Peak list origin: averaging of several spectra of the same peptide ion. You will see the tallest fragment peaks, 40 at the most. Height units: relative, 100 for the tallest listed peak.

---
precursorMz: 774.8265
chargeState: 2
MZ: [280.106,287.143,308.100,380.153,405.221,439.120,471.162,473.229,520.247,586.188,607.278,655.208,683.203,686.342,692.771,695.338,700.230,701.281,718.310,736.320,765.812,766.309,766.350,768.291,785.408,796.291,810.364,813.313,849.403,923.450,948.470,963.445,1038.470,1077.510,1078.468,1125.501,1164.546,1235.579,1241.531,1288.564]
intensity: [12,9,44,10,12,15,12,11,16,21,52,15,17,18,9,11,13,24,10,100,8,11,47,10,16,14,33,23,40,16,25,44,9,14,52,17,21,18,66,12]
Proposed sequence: FC(cam)YDNLESDMVR
Estimated probability: 0.99
Matched intensity: 66%; Order not fixed by the main ion series: M10-R12
Peak labels:
mz,ion
736.320,y6
1241.531,y10
607.278,y5
1078.468,y9
963.445,y8
308.100,b2
849.403,y7
701.281,y11^2
813.313,b6
586.188,b4
683.203,b5-NH3
520.247,y4
439.120,int C(cam)YD
796.291,b6-NH3
700.230,b5
280.106,a2
405.221,y3
471.162,b3
766.309,precursor-NH3^2
718.310,y6-H2O
692.771,y11-NH3^2
765.812,precursor-H2O^2

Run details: The sample was obtained from Zea mays. Fragmentation by CID.